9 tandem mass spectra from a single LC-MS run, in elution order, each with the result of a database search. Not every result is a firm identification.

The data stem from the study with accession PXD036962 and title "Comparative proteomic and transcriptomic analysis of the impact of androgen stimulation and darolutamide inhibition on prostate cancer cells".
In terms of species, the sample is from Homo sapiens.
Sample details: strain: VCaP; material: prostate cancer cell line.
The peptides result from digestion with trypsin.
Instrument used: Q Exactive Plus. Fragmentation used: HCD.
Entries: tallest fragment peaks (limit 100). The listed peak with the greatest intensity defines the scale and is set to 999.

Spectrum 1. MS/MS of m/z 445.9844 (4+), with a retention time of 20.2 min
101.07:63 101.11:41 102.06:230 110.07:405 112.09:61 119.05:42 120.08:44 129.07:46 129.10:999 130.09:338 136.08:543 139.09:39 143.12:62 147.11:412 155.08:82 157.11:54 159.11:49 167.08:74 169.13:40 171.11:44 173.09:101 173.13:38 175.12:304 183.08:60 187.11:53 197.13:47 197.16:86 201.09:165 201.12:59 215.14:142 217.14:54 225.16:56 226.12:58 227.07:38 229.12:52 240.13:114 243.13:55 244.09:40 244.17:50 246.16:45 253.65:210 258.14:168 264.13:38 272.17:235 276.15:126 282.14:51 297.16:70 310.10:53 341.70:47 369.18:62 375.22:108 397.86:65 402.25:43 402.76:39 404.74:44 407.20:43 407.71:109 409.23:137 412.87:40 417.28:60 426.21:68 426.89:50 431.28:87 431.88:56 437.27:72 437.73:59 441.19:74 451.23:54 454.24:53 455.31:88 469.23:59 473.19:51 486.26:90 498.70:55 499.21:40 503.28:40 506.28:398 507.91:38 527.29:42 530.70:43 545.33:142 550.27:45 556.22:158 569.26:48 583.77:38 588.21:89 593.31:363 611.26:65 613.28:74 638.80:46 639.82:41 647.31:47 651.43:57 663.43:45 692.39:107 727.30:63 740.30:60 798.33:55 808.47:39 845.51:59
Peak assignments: 147.11 y1; 276.15 y2; 375.22 y3; 545.33 y5; 341.70 y6(2+); 527.29 y9(2+); 486.26 b4; 550.27 b9(2+); 412.87 b10(3+); 647.31 b11(2+); 431.88 b11(3+); 129.10 y1-H2O; 130.09 y1-NH3; 258.14 y2-H2O; 454.24 y8-H2O(2+); 639.82 y11-NH3(2+); 225.16 b2-NH3; 469.23 b4-NH3; 638.80 b11-NH3(2+); 101.11 a1; 101.07 imm. Q; 102.06 imm. E; 110.07 imm. H
Peptide call: KLEDQNKENHGLVEK (near certain, 99%)
Observed mass: 1779.908 Da

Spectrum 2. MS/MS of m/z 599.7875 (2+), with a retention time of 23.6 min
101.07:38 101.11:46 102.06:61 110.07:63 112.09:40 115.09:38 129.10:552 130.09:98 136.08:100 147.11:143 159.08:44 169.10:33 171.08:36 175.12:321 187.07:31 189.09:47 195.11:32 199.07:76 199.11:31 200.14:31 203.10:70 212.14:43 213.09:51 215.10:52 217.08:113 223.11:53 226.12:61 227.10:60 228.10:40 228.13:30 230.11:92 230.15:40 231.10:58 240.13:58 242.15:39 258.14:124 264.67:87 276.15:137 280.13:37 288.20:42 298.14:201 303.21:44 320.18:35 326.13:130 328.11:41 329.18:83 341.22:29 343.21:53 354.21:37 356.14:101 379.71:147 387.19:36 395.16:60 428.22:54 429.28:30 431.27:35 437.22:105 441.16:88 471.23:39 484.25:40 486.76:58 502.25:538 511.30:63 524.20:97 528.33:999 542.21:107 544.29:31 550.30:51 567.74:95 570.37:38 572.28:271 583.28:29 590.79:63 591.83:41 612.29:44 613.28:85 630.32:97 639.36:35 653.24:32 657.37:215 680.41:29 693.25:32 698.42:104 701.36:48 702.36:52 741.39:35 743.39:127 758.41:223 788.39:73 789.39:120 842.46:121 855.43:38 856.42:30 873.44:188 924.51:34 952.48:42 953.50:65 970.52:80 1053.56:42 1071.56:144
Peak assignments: 175.12 y1; 303.21 y2; 431.27 y3; 528.33 y4; 657.37 y5; 758.41 y6; 379.71 y6(2+); 873.44 y7; 437.22 y7(2+); 486.76 y8(2+); 326.13 b3; 441.16 b4; 542.21 b5; 511.30 y4-NH3; 639.36 y5-H2O; 320.18 y5-H2O(2+); 741.39 y6-NH3; 855.43 y7-H2O; 856.42 y7-NH3; 428.22 y7-H2O(2+); 524.20 b5-H2O; 653.24 b6-H2O; 199.07 a2; 298.14 a3; 590.79 parent-H2O(2+); 354.21 internal PQK; 101.07 imm. Q; 101.11 imm. K; 102.06 imm. E; 112.09 imm. R-NH3
Peptide call: (-17.03)-QDVDTEPQKR (near certain, 99%)
Observed mass: 1197.560 Da
Apparently also in the isolation window: KTQVLQPEEK (2+, m/z 600.33): 147.11 y1; 230.15 b2; 276.15 y2; 502.25 y4; 698.42 b6; 743.39 y6; 842.46 y7; 924.51 b8; 970.52 y8; 1053.56 b9; 1071.56 y9

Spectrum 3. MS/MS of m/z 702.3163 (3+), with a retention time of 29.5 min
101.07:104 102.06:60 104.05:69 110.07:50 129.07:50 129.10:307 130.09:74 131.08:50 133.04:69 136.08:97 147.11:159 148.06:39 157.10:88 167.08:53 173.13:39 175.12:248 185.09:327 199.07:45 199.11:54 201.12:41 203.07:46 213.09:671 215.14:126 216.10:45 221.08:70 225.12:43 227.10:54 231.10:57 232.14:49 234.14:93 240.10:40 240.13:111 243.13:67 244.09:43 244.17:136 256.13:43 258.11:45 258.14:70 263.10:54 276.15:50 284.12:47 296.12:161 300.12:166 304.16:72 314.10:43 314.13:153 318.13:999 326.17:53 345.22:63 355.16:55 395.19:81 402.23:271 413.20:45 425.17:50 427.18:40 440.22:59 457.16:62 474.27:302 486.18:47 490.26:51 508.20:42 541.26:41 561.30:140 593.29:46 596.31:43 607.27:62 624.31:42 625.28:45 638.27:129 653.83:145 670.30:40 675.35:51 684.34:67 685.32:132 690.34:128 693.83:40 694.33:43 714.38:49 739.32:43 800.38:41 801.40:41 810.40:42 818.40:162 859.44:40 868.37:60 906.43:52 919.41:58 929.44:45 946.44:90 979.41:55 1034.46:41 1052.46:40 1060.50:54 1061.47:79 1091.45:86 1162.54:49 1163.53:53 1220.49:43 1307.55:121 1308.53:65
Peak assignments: 221.08 y2; 318.13 y3; 258.14 b2; 1163.53 b11; 203.07 y2-H2O; 300.12 y3-H2O; 240.13 b2-H2O; 355.16 b3-H2O; 541.26 b5-H2O; 800.38 b8-CH4SO; 102.06 a1; 104.05 imm. M
Peptide call: EKDSVM(+15.99)SANGKPDPDTVPDS (toss-up, 60%)
Observed mass: 2103.927 Da

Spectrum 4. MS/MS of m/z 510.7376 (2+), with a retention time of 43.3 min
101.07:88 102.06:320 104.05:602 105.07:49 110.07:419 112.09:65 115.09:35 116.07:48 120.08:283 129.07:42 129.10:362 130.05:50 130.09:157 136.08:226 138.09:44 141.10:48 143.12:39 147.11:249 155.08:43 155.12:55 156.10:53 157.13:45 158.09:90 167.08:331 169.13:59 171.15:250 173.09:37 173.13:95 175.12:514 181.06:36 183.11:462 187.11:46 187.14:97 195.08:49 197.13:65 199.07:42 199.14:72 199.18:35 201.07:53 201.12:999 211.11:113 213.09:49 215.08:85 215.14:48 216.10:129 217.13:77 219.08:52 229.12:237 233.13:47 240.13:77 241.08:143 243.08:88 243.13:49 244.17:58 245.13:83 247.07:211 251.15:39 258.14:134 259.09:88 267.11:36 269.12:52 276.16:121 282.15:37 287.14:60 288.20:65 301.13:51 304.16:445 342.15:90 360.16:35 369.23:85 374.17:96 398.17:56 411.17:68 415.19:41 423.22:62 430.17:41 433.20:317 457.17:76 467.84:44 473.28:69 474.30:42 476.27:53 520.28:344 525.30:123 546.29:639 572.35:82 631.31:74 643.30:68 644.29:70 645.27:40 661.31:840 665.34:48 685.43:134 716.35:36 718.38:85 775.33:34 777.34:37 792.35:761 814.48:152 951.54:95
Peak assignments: 175.12 y1; 304.16 y2; 433.20 y3; 546.29 y4; 661.31 y5; 792.35 y6; 229.12 b2; 360.16 b3; 158.09 y1-NH3; 287.14 y2-NH3; 415.19 y3-H2O; 643.30 y5-H2O; 644.29 y5-NH3; 775.33 y6-NH3; 211.11 b2-H2O; 342.15 b3-H2O; 457.17 b4-H2O; 102.06 a1; 201.12 a2; 215.14 internal LE-CO; 219.08 internal MD-CO; 241.08 internal EE-H2O; 243.13 internal LE; 247.07 internal MD; 259.09 internal EE; 104.05 imm. M; 112.09 imm. R-NH3
Peptide call: EVMDLEER (near certain, 99%)
Observed mass: 1019.461 Da
Apparently also in the isolation window: VVSQYHELVVQAR (3+, m/z 509.95): 199.14 b2; 473.28 y4; 572.35 y5; 685.43 y6; 814.48 y7; 951.54 y8

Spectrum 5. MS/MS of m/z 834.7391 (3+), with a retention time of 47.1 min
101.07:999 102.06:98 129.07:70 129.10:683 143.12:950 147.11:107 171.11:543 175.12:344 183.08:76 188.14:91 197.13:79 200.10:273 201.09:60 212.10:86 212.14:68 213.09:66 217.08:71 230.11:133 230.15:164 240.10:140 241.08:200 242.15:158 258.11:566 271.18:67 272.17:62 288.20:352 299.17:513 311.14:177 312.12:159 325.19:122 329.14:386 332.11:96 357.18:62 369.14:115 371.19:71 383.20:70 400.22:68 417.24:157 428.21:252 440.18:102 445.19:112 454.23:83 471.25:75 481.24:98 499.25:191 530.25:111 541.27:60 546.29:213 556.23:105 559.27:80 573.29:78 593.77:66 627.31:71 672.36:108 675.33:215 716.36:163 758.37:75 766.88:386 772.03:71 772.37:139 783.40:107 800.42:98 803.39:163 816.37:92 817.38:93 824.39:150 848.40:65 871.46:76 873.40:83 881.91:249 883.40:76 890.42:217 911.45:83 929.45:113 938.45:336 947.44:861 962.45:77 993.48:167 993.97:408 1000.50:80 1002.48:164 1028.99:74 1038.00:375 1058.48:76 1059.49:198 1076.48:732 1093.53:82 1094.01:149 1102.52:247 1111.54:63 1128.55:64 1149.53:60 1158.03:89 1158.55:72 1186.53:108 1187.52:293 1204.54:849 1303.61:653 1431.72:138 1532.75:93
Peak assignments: 175.12 y1; 288.20 y2; 417.24 y3; 546.29 y4; 675.33 y5; 803.39 y6; 890.42 y7; 947.44 y8; 1076.48 y9; 1204.54 y10; 1303.61 y11; 1431.72 y12; 716.36 y12(2+); 1532.75 y13; 766.88 y13(2+); 824.39 y14(2+); 881.91 y15(2+); 938.45 y16(2+); 1002.48 y17(2+); 1038.00 y18(2+); 1102.52 y19(2+); 171.11 b2; 299.17 b3; 428.21 b4; 499.25 b5; 627.31 b6; 400.22 y3-NH3; 873.40 y7-NH3; 1058.48 y9-H2O; 1186.53 y10-H2O; 1187.52 y10-NH3; 593.77 y10-H2O(2+); 758.37 y13-NH3(2+); 993.48 y17-H2O(2+); 993.97 y17-NH3(2+); 1028.99 y18-H2O(2+); 1094.01 y19-NH3(2+); 1158.03 y20-NH3(2+); 481.24 b5-H2O; 143.12 a2; 271.18 a3; 471.25 a5; 183.08 internal EA-H2O; 200.10 internal AQ; 201.09 internal EA; 212.14 internal TK-H2O; 217.08 internal DT; 230.11 internal QE-CO; 230.15 internal TK; 240.10 internal QE-H2O; 242.15 internal LQ; 258.11 internal QE; 311.14 internal QEA-H2O; 329.14 internal QEA; 332.11 internal DDT; 357.18 internal QLD; 371.19 internal LQE; 445.19 internal LDDT; 101.07 imm. Q; 102.06 imm. E
Peptide call: GLQEAQLDDTKVQEGSQEEELR (near certain, 99%)
Observed mass: 2501.195 Da

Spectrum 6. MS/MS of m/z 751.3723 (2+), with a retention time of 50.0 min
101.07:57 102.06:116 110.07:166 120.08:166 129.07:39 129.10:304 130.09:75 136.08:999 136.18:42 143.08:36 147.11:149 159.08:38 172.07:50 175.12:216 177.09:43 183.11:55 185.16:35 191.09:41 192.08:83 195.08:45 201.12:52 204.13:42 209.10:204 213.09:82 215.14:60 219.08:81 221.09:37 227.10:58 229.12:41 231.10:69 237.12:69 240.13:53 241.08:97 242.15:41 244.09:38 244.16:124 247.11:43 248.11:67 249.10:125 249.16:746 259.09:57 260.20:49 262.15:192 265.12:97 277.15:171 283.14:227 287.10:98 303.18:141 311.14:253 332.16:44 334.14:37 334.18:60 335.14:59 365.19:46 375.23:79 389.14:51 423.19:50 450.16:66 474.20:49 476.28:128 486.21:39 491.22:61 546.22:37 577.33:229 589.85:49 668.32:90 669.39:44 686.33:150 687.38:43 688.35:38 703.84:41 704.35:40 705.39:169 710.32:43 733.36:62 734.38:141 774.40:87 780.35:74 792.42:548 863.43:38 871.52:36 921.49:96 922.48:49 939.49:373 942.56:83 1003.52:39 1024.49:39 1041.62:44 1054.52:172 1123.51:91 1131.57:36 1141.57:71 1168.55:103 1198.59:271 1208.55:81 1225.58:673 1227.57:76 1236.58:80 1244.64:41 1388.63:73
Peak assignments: 175.12 y1; 262.15 y2; 375.23 y3; 476.28 y4; 577.33 y5; 705.39 y6; 792.42 y7; 939.49 y8; 1054.52 y9; 1168.55 y10; 1225.58 y11; 1388.63 y12; 277.15 b2; 334.18 b3; 710.32 b6; 687.38 y6-H2O; 774.40 y7-H2O; 921.49 y8-H2O; 922.48 y8-NH3; 1208.55 y11-NH3; 546.22 b5-NH3; 249.16 a2; 172.07 internal GN; 183.11 internal IS-H2O; 201.12 internal IS; 215.14 internal TI; 221.09 internal YG; 287.10 internal GND; 335.14 internal YGN; 450.16 internal YGND; 101.07 imm. Q; 120.08 imm. F; 136.08 imm. Y
Peptide call: LYGNDFSQTTISR (near certain, 99%)
Observed mass: 1500.730 Da

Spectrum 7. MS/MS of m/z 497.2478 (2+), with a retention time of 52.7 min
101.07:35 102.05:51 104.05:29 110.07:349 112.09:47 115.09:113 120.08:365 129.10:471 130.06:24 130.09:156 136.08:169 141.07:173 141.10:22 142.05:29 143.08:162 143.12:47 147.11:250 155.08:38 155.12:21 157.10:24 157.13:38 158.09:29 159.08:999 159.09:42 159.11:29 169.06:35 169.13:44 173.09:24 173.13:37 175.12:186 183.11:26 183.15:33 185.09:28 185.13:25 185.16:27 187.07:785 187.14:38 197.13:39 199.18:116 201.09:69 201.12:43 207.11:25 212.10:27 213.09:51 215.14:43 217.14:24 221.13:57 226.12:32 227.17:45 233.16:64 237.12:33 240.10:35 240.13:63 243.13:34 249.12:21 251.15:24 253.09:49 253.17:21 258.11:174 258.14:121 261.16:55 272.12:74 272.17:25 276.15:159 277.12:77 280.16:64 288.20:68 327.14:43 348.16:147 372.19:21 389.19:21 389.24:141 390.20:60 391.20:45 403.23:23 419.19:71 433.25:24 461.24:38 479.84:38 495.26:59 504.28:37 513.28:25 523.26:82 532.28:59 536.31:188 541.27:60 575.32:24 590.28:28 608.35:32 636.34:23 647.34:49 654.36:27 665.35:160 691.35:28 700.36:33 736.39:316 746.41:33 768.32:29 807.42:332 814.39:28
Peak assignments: 147.11 y1; 276.15 y2; 389.24 y3; 536.31 y4; 665.35 y5; 736.39 y6; 807.42 y7; 187.07 b2; 258.11 b3; 129.10 y1-H2O; 130.09 y1-NH3; 258.14 y2-H2O; 647.34 y5-H2O; 169.06 b2-H2O; 240.10 b3-H2O; 159.08 a2; 115.09 internal AA-CO; 143.08 internal AA; 173.09 internal AE-CO; 201.09 internal AE; 215.14 internal LE-CO; 233.16 internal FL-CO; 243.13 internal LE; 249.12 internal EF-CO; 261.16 internal FL; 272.12 internal AAE; 277.12 internal EF; 348.16 internal AEF; 372.19 internal EFL-H2O; 390.20 internal EFL; 419.19 internal AAEF; 461.24 internal AEFL; 102.05 imm. E; 120.08 imm. F
Peptide call: DAAAEFLEK (near certain, 99%)
Observed mass: 992.481 Da

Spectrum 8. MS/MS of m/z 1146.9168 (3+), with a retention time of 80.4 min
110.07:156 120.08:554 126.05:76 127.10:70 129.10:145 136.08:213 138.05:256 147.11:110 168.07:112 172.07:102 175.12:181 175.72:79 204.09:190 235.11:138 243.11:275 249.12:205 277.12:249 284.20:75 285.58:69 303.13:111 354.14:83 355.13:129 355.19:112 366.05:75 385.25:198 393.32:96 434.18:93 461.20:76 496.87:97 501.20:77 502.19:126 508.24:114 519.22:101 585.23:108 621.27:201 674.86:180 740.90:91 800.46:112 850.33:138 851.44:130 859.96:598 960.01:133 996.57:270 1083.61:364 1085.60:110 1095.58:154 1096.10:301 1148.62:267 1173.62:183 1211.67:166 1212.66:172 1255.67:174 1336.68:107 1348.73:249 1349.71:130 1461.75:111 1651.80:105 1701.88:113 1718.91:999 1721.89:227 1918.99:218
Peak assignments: 175.12 y1; 385.25 y3; 800.46 y7; 996.57 y9; 1083.61 y10; 1211.67 y11; 1348.73 y12; 674.86 y12(2+); 1718.91 y16; 859.96 y16(2+); 960.01 y18(2+); 1173.62 y23(2+); 277.12 b2; 519.22 b5; 1701.88 y16-NH3; 851.44 y16-NH3(2+); 501.20 b5-H2O; 502.19 b5-NH3; 249.12 a2; 172.07 internal NG; 243.11 internal NGA; 110.07 imm. H; 120.08 imm. F; 136.08 imm. Y; 1212.66 y11 13C
Peptide call: FENGAFTYYGVSALTVPSSVHQSPVSSLQPIR (very likely, 90%)
Observed mass: 3437.729 Da

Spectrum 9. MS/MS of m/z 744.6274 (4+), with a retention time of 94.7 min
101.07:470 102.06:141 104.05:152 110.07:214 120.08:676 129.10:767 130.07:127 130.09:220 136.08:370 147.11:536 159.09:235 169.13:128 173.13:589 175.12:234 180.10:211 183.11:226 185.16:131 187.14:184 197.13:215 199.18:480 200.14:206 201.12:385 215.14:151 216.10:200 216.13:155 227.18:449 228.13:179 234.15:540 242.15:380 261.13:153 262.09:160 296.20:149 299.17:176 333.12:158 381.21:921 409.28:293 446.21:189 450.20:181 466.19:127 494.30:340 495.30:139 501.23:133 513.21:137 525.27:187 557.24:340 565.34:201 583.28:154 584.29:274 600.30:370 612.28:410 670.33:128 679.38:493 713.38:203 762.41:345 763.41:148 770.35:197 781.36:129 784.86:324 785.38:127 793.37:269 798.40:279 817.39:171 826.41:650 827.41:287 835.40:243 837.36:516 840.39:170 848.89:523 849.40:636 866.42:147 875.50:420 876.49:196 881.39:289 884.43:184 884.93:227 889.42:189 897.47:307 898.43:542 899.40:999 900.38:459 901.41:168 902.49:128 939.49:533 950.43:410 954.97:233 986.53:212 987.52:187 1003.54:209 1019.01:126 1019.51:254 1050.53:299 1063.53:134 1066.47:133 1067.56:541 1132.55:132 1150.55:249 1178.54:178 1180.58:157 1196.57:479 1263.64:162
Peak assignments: 147.11 y1; 234.15 y2; 381.21 y3; 494.30 y4; 565.34 y5; 679.38 y6; 826.41 y7; 939.49 y8; 1067.56 y9; 261.13 b2; 513.21 b4; 612.28 b5; 770.35 b7; 899.40 b8; 450.20 b8(2+); 1196.57 b11; 784.86 b14(2+); 848.89 b15(2+); 898.43 b16(2+); 954.97 b17(2+); 1019.01 b18(2+); 129.10 y1-H2O; 130.09 y1-NH3; 216.13 y2-H2O; 762.41 y7-CH4SO; 875.50 y8-CH4SO; 1050.53 y9-NH3; 525.27 y9-H2O(2+); 197.13 b2-CH4SO; 835.40 b8-CH4SO; 881.39 b8-H2O; 1178.54 b11-H2O; 840.39 b15-NH3(2+); 889.42 b16-H2O(2+); 584.29 a5; 173.13 internal SI-CO; 183.11 internal SI-H2O; 200.14 internal QV-CO; 201.12 internal SI; 228.13 internal QV; 242.15 internal IQ; 262.09 internal M(+15.99)N; 299.17 internal NAI; 333.12 internal M(+15.99)NA; 446.21 internal LM(+15.99)NA; 501.23 internal KEDQ; 101.07 imm. Q; 102.06 imm. E; 104.05 imm. M; 110.07 imm. H; 120.08 imm. F; 849.40 b15(2+) 13C; 1019.51 b18(2+) 13C
Peptide call: LM(+15.99)DHVGTEPSIKEDQVIQLM(+15.99)NAIFSK (near certain, 99%)
Observed mass: 2974.480 Da